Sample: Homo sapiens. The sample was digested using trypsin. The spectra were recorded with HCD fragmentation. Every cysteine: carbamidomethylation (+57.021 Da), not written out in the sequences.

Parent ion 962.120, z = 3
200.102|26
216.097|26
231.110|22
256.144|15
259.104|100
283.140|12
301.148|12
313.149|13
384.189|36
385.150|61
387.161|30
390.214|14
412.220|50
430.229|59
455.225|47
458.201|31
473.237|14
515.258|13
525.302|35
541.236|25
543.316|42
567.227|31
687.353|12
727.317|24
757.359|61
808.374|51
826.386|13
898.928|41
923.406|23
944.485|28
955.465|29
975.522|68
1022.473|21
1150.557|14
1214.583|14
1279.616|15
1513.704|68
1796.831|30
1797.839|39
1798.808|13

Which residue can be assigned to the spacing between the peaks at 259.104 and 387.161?
The gap amounts to 128.057; the matching residue is glutamine (Q) at residue mass 128.059.

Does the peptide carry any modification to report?
Yes. Modification entry: carbamylation on the N-terminus.

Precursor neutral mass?
The neutral mass is 2883.338 Da, from (m/z − 1.00728) × 3.

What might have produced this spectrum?
[Carbamyl]-SGAQATWTELPWPHEKVDGALCMEK, probability 0.99

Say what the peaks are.
259.104 (b3), 1513.704 (y13), 757.359 (y13^2+), 808.374 (y7), 898.928 (y15^2+), 1797.839 (y15 isotope), 458.201 (b5), 567.227 (y4), 1796.831 (y15), 387.161 (b4), 955.465 (y16^2+), 200.102 (int AQ), 541.236 (b6-18), 727.317 (b7-18), 923.406 (y8), 231.110 (a3), 1022.473 (y9), 1279.616 (y11), 1150.557 (y10)

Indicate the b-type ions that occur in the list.
b3, b4 and b5.

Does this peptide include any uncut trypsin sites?
n = 1; after K16.

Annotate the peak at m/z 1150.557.
m/z: 1150.557 | Ion: y10 | Description: the last 10 residues (KVDGALCMEK), charge 1+